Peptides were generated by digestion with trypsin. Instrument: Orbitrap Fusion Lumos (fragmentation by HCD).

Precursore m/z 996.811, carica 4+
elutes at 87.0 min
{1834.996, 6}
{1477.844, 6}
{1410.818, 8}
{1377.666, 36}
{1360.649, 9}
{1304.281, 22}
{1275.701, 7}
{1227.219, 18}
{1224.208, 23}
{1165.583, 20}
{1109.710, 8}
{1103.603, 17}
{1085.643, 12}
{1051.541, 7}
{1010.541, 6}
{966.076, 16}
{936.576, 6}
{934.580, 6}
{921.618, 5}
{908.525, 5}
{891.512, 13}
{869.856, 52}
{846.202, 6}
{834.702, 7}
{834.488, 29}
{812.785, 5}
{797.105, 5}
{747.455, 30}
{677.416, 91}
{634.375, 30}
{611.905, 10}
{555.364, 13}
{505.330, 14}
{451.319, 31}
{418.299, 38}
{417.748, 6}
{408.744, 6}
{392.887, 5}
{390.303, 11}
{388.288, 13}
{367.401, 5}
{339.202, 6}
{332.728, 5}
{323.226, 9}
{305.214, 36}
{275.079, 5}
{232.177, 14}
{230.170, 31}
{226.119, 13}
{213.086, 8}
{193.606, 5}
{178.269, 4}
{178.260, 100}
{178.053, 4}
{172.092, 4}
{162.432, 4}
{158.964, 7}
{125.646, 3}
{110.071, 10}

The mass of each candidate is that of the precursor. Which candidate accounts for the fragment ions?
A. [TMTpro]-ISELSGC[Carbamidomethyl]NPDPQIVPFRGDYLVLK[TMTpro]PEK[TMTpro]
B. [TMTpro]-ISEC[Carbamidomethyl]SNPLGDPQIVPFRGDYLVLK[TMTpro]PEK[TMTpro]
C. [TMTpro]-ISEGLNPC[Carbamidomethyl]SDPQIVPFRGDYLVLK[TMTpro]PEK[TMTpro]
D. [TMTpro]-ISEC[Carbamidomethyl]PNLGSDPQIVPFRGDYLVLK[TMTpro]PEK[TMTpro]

Choice A, [TMTpro]-ISELSGC[Carbamidomethyl]NPDPQIVPFRGDYLVLK[TMTpro]PEK[TMTpro]. Matched b and y ions per candidate: 17 for A, 12 for B, 12 for C and 12 for D.

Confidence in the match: 0.99
Interpreted peaks: 213.086 int PD | 226.119 int PQ | 275.079 int C[Carbamidomethyl]N | 305.214 whole tag | 339.202 int PQI | 390.303 a1 | 418.299 b1 | 451.319 y1 | 505.330 b2 | 555.364 y4(2+) | 611.905 y5(2+) | 634.375 b3 | 677.416 y3 | 747.455 b4 | 834.488 b5 | 869.856 y17(3+) | 891.512 b6 | 1051.541 b7 | 1085.643 y13(2+) | 1109.710 y4 | 1165.583 b8 | 1304.281 y17(2+) | 1360.649 b10-17 | 1377.666 b10